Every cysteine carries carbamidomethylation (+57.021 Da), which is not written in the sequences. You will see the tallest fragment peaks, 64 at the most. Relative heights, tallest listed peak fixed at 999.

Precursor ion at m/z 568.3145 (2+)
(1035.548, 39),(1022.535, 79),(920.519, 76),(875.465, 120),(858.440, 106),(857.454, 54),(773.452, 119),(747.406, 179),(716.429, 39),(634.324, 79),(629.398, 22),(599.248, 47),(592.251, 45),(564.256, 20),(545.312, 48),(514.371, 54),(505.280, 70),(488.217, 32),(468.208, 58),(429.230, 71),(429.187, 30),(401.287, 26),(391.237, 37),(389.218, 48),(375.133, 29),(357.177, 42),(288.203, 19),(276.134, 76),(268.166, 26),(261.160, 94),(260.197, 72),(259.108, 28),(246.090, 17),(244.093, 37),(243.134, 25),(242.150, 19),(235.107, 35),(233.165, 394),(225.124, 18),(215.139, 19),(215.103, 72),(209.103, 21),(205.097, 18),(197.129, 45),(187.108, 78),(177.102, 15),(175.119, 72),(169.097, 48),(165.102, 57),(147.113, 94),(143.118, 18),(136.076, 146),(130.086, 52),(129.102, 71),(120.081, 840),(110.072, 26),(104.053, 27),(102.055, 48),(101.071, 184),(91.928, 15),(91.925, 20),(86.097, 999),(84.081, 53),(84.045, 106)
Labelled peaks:
147.113 → y1
260.197 → y2
391.237 → y3
505.280 → y4
634.324 → y5
747.406 → y6
875.465 → y7
1022.535 → y8
261.160 → b2
389.218 → b3
129.102 → y1-H2O
130.086 → y1-NH3
857.454 → y7-H2O
858.440 → y7-NH3
429.230 → y7-H2O 2+
233.165 → a2
215.139 → internal-LE-CO
225.124 → internal-LE-H2O
242.150 → internal-QL
243.134 → internal-LE
244.093 → internal-EN
246.090 → internal-NM
276.134 → internal-FQ
357.177 → internal-LEN
375.133 → internal-ENM
488.217 → internal-LENM
84.045 → E-H2O immonium
84.081 → K-NH3 immonium
86.097 → L/I immonium
101.071 → Q immonium
102.055 → E immonium
104.053 → M immonium
120.081 → F immonium
Sequence: IFQLENMLK
ID confidence: 0.99
Alternative assignments: none
Share of listed intensity explained: 75%
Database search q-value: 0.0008
From protein: Transcription elongation factor GreA (greA, A3DJG6)
Protein positions: 65-73
Protein's organism: Acetivibrio thermocellus
Observed mass: 1134.614 Da
Stretches of unproven order: none

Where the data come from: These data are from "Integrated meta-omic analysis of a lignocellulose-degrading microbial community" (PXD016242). Sample conditions: organism: SEM1b microbial consortium (Ruminiclostridium thermocellum, Coprothermobacter proteolyticus, Methanothermobacter thermautotrophicus and others); material: cells from culture; medium: spruce cellulose medium; time: 13 h. Digestion was done with trypsin. Fragment spectra were generated by HCD and measured on Q Exactive.